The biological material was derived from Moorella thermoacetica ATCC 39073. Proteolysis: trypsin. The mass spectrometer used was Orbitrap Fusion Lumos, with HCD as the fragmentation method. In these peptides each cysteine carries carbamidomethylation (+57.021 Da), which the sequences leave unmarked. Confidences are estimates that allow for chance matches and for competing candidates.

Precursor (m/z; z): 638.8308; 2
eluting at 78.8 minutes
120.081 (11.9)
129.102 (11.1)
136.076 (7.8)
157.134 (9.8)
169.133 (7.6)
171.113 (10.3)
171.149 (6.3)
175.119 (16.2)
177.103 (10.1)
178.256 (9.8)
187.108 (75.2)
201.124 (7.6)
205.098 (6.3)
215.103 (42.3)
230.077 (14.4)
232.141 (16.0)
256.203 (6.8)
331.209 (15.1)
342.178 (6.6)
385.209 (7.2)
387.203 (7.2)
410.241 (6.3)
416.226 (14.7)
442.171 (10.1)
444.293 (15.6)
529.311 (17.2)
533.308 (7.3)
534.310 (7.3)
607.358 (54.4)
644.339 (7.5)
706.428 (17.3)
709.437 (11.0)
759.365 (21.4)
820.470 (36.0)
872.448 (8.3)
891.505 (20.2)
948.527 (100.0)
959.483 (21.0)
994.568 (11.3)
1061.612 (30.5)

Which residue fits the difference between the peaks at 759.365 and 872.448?
gap=113.083; residue=leucine or isoleucine (L/I); residue mass=113.084

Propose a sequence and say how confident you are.
- GFISLN(deam)DIPSGR, 0.99

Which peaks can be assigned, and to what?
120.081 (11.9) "imm. F"
129.102 (11.1) "unassigned"
136.076 (7.8) "unassigned"
157.134 (9.8) "unassigned"
169.133 (7.6) "unassigned"
171.113 (10.3) "unassigned"
171.149 (6.3) "unassigned"
175.119 (16.2) "y1"
177.103 (10.1) "a2"
178.256 (9.8) "unassigned"
187.108 (75.2) "unassigned"
201.124 (7.6) "unassigned"
205.098 (6.3) "b2"
215.103 (42.3) "unassigned"
230.077 (14.4) "unassigned"
232.141 (16.0) "y2"
256.203 (6.8) "unassigned"
331.209 (15.1) "unassigned"
342.178 (6.6) "unassigned"
385.209 (7.2) "unassigned"
387.203 (7.2) "b4-H2O"
410.241 (6.3) "unassigned"
416.226 (14.7) "y4"
442.171 (10.1) "unassigned"
444.293 (15.6) "unassigned"
529.311 (17.2) "y5"
533.308 (7.3) "unassigned"
534.310 (7.3) "unassigned"
607.358 (54.4) "unassigned"
644.339 (7.5) "y6"
706.428 (17.3) "unassigned"
709.437 (11.0) "unassigned"
759.365 (21.4) "y7"
820.470 (36.0) "unassigned"
872.448 (8.3) "y8"
891.505 (20.2) "unassigned"
948.527 (100.0) "unassigned"
959.483 (21.0) "y9"
994.568 (11.3) "unassigned"
1061.612 (30.5) "unassigned"

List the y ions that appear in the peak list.
y1, y2, y4, y5, y6, y7, y8 and y9.

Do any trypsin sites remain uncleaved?
None present.

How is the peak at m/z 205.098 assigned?
The peak at m/z 205.098 is b2: the first 2 residues (GF), charge 1+.